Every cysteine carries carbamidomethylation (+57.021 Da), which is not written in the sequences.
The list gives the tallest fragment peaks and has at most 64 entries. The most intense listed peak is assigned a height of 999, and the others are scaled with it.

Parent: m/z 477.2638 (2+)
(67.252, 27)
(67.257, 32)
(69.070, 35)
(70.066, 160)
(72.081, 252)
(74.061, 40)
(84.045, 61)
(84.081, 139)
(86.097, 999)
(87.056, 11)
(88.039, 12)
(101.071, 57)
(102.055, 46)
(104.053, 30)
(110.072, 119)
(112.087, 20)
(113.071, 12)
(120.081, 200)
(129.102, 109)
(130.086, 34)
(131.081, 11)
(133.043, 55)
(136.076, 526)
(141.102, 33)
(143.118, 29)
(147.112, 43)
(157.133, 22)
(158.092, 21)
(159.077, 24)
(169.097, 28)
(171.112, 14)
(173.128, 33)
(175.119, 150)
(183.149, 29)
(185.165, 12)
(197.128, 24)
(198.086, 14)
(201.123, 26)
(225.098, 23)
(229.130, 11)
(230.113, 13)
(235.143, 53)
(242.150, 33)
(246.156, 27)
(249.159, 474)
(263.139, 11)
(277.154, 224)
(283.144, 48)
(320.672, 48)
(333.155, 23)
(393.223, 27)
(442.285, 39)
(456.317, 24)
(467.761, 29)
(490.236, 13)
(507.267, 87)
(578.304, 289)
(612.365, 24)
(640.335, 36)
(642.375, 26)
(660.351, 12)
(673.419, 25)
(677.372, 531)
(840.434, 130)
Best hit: IYVANFAR 99%
Modified residues: none
Calculated mass: 952.5131 Da
Share of listed intensity explained: 72%
Cleavages seen: 7 of 7
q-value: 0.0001
Organism: Toxoplasma gondii
Residues the ladder does not order: none
Assigned peaks: imm(L/I) at 86.10, y6 at 677.37, imm(Y) at 136.08, a2 at 249.16, y5 at 578.30, imm(V) at 72.08, b2 at 277.15, imm(F) at 120.08, y1 at 175.12, y7 at 840.43, y4 at 507.27, int. YV-CO at 235.14, int. VA-CO at 143.12, y2 at 246.16, y3 at 393.22, int. ANF at 333.16, y1-NH3 at 158.09, imm(R-NH3) at 112.09, int. VA at 171.11, y4-NH3 at 490.24, y6-NH3 at 660.35, imm(N) at 87.06, int. YV at 263.14, y2-NH3 at 229.13

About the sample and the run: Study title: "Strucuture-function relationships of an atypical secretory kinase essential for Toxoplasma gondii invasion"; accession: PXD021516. The sample was taken from Toxoplasma gondii GT1. Cleavage enzyme: trypsin. Data were collected on Q Exactive Plus.